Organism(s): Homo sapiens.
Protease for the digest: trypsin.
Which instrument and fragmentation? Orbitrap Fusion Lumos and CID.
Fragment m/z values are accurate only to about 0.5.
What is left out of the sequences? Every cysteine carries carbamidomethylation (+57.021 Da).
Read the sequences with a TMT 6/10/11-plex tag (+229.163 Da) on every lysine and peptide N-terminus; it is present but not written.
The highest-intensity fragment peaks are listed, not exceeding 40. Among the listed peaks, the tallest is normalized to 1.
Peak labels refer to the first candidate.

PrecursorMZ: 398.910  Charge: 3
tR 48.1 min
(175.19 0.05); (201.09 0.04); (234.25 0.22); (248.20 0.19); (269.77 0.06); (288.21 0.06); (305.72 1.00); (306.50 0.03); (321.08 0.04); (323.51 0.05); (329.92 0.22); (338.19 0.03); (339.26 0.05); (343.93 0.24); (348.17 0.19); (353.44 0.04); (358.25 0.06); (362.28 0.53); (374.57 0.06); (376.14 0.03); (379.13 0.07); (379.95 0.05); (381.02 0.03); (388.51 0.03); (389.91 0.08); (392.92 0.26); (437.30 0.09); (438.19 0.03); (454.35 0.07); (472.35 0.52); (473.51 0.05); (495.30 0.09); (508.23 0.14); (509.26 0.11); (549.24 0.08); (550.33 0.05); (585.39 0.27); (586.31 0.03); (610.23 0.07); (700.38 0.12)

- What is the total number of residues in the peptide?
  Its length is 8 residues.

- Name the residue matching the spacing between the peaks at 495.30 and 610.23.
  Gap: 114.93 | Match: aspartate (D) | Residue mass: 115.03

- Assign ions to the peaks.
  175.19 y1+ +R | 288.21 y2+ +L | 472.35 y4+ +AL | 585.39 y5+ +L | 700.38 y6+ +D | 358.25 b1+ +Q | 495.30 b2+ +H | 248.20 b2++ | 610.23 b3+ +D | 305.72 b3++ | 362.28 b4++ +L | 392.92 p-H2O+++ | 473.51 y4+ isotope | 586.31 y5+ isotope

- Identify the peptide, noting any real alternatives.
  1. QHDLALLR, probability 99%

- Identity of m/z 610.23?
  The peak at m/z 610.23 belongs to b3+, i.e. the first 3 residues (QHD), charge 1+.

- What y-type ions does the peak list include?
  y1, y2, y4, y5 and y6.

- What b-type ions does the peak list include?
  b1, b2, b3 and b4.

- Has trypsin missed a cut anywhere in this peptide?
  No missed sites.